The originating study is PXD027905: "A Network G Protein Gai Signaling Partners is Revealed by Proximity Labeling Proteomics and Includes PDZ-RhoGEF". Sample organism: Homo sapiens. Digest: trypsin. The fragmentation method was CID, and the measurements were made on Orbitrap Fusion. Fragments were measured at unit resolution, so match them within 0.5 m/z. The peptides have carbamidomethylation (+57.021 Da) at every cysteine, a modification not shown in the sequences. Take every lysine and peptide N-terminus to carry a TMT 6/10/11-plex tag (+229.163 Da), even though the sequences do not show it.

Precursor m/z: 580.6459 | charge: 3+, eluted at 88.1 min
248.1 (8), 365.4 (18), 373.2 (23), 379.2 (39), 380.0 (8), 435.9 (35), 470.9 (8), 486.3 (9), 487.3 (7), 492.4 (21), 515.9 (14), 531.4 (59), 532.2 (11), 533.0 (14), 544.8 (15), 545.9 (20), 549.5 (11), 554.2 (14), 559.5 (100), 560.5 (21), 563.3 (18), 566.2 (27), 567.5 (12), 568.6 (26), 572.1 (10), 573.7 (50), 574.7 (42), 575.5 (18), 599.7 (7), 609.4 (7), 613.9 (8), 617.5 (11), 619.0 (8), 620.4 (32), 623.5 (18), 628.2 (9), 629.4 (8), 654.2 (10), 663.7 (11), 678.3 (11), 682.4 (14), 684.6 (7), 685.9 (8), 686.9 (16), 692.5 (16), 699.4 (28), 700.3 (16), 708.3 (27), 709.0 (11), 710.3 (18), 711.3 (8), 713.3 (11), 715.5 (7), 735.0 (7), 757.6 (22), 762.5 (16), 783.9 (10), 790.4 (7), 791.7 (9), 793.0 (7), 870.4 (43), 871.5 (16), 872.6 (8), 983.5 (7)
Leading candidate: SVFGHICSHLTPR
Probability: 99%
Modifications: only the fixed ones
Formula: C74[13C]4H123N22[15N]O20S
Error: +1.1 ppm
Explained intensity: 40%
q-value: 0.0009
Taxon: Homo sapiens
Measured neutral mass: 1738.916 Da
Order not shown by the fragments: S1-F3, P12-R13
Fragment annotation:
248.1 8 none
365.4 18 none
373.2 23 y3
379.2 39 b5²⁺
380.0 8 none
435.9 35 y7²⁺ or b6²⁺
470.9 8 none
486.3 9 y4
487.3 7 none
492.4 21 y8²⁺
515.9 14 b7²⁺
531.4 59 none
532.2 11 none
533.0 14 none
544.8 15 none
545.9 20 none
549.5 11 none
554.2 14 none
559.5 100 b8²⁺
560.5 21 none
563.3 18 b3
566.2 27 none
567.5 12 none
568.6 26 none
572.1 10 none
573.7 50 none
574.7 42 none
575.5 18 none
599.7 7 none
609.4 7 none
613.9 8 none
617.5 11 none
619.0 8 b9-H2O²⁺
620.4 32 b4
623.5 18 y5
628.2 9 b9²⁺
629.4 8 none
654.2 10 none
663.7 11 none
678.3 11 none
682.4 14 none
684.6 7 b10²⁺
685.9 8 none
686.9 16 none
692.5 16 none
699.4 28 none
700.3 16 none
708.3 27 none
709.0 11 none
710.3 18 y6
711.3 8 y6 M+1
713.3 11 none
715.5 7 none
735.0 7 b11²⁺
757.6 22 b5
762.5 16 none
783.9 10 none
790.4 7 none
791.7 9 none
793.0 7 none
870.4 43 y7
871.5 16 y7 M+1
872.6 8 none
983.5 7 y8